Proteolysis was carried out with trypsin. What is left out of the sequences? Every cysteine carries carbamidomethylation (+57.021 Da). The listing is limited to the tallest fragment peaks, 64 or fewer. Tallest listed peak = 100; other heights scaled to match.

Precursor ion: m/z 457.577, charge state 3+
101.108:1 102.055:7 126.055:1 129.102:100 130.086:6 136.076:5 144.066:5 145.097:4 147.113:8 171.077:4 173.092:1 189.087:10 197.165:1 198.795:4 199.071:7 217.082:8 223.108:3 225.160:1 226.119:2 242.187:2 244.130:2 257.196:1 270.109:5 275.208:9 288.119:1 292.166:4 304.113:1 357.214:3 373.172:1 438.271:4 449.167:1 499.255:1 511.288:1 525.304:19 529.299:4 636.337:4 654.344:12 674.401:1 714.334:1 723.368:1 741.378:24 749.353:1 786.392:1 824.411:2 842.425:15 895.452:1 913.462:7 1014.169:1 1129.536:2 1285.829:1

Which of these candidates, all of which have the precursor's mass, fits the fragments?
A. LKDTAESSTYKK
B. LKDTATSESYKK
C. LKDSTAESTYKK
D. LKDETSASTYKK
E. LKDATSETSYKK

B

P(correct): 99%
Marked peaks:
ion	m/z
y(1)-H2O	129.102
y(6)	741.378
y(4)	525.304
y(7)	842.425
y(5)	654.344
int TS	189.087
y(2)	275.208
int DT	217.082
y(1)	147.113
int DT-H2O	199.071
y(8)	913.462
Imm-E	102.055
y(1)-NH3	130.086
int DTA-H2O	270.109
Imm-Y	136.076
int YK	292.166
y(3)	438.271
b(5)	529.299
int TS-H2O	171.077
y(5)-H2O	636.337
int TA-CO	145.097
b(3)	357.214
y(10)	1129.536
int KD	244.130
y(7)-H2O	824.411
b(2)	242.187
y(8)-H2O	895.452
int DTA	288.119
y(2)-H2O	257.196
int TA	173.092
int SES	304.113
y(6)-H2O	723.368
b(2)-NH3	225.160
Imm-K	101.108
b(5)-H2O	511.288